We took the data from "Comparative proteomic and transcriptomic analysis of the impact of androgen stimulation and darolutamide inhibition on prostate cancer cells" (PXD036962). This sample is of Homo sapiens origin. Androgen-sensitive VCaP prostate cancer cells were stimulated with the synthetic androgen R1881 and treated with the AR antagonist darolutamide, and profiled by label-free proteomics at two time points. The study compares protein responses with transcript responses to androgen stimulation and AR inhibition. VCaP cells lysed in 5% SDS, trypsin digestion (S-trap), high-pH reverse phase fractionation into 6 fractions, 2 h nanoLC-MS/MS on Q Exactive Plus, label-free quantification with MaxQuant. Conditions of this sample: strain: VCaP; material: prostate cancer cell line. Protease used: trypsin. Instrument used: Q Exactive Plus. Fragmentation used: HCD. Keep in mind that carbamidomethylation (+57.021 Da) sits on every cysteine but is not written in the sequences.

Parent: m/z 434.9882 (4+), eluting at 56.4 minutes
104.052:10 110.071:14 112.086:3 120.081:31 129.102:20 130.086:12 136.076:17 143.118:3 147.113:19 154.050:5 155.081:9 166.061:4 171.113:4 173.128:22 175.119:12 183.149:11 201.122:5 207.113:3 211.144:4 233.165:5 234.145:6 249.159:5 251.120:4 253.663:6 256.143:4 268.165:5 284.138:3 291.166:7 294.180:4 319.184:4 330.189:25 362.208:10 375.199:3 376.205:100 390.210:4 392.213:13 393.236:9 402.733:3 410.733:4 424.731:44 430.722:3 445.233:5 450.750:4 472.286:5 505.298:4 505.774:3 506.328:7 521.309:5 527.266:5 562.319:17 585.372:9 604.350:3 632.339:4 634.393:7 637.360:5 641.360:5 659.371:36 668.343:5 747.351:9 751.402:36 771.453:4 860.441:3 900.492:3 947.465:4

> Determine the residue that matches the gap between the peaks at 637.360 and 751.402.
Observed 114.042, residue mass 114.043, matched to asparagine (N).

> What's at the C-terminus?
Lysine, K.

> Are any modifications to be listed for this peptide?
No, there is none to report.

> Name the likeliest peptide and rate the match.
  RVHLMNPMVPGLTGSK 99%

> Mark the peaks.
104.052 immonium M, 110.071 immonium H, 112.086 immonium R-17, 120.081 b2-17^2, 129.102 y1-18, 130.086 y1-17, 143.118 internal-GL-28, 147.113 y1, 155.081 internal-PG, 171.113 internal-GL, 234.145 y2, 253.663 b4^2, 268.165 internal-PGL, 291.166 y3, 319.184 b5^2, 330.189 y7^2, 376.205 b6^2, 392.213 y4, 393.236 b3, 424.731 b7^2, 505.298 y5, 562.319 y6, 637.360 b5, 641.360 y7-18, 659.371 y7, 751.402 b6

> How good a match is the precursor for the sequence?
Calc. m/z 434.9879, error +0.6 ppm.

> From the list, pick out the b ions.
b3, b4, b5, b6 and b7.